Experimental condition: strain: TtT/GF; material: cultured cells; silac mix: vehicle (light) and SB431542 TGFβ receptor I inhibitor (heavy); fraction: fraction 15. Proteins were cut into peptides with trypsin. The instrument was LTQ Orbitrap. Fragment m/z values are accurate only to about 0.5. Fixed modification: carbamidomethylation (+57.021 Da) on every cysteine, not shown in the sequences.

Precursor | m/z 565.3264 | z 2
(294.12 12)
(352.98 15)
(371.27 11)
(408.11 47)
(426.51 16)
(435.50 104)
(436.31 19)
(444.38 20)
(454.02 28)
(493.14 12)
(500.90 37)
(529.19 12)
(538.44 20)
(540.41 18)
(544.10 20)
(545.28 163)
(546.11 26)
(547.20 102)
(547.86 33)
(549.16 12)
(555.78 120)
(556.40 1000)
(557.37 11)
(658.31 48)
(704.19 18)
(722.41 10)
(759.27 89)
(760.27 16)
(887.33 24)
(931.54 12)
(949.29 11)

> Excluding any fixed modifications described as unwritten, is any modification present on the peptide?
Yes, this peptide has a heavy SILAC label on R9.

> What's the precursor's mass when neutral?
Computed: 1128.638 Da. Method: (m/z − 1.00728) × 2.

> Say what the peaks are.
- precursor-18^2, 556.40
- y4, 545.28
- y7-18^2 or y7-17^2, 435.50
- y6, 759.27
- y5, 658.31
- y3, 408.11
- y8^2, 500.90
- b4-18, 454.02
- y4+i, 546.11
- y7, 887.33
- y7^2, 444.38
- y6+i, 760.27

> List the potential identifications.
{"ELQTLHNLR[Label:13C(6)]": 0.99}